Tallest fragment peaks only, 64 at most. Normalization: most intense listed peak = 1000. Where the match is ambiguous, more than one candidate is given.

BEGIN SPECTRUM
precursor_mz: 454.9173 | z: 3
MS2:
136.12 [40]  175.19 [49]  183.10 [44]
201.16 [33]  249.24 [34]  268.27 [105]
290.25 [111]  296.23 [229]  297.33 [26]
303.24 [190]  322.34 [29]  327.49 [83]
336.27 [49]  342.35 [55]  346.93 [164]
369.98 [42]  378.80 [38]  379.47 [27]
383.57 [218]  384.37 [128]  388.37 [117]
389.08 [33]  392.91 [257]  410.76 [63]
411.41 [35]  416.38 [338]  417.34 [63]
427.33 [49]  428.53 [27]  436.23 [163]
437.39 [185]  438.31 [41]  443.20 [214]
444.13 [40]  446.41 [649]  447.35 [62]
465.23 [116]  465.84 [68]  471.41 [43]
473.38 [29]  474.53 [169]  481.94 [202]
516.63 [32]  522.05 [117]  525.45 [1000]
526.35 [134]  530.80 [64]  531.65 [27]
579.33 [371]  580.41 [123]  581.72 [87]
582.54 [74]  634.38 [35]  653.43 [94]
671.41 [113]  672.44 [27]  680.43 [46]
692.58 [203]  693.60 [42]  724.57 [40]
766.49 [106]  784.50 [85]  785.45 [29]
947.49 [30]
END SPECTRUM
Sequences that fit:
- EAISAAQLYLQR, near certain
Modifications: none
Elemental formula: C60H99N17O19
Calculated mass: 1361.7303 Da
Error: -0.2 ppm
Cleavages seen: 10 of 11
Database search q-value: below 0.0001
Observed mass: 1361.730 Da
Order taken from the database: E1-A2
Identified fragments:
136.12 → immonium Y
175.19 → y1
183.10 → b2-18
201.16 → b2
290.25 → y4(2+)
296.23 → b3-18
303.24 → y2
327.49 → b7-18(2+)
336.27 → b7(2+)
346.93 → y5(2+)
392.91 → b8(2+)
410.76 → y6(2+)
416.38 → y3
417.34 → y3 iso1
446.41 → y7(2+)
465.23 → b9-18(2+)
474.53 → b9(2+)
481.94 → y8(2+)
522.05 → b10-18(2+)
525.45 → y9(2+)
579.33 → y4
580.41 → y4 iso1
581.72 → y10(2+)
653.43 → b7-18
671.41 → b7
672.44 → b7 iso1
692.58 → y5
693.60 → y5 iso1
766.49 → b8-18
784.50 → b8
785.45 → b8 iso1
947.49 → b9

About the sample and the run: The study covers Bathymodiolus thermophilus and Bathymodiolus azoricus. Sample conditions: material: gill tissue. Digestion enzyme: trypsin. Fragment m/z values are accurate only to about 0.5.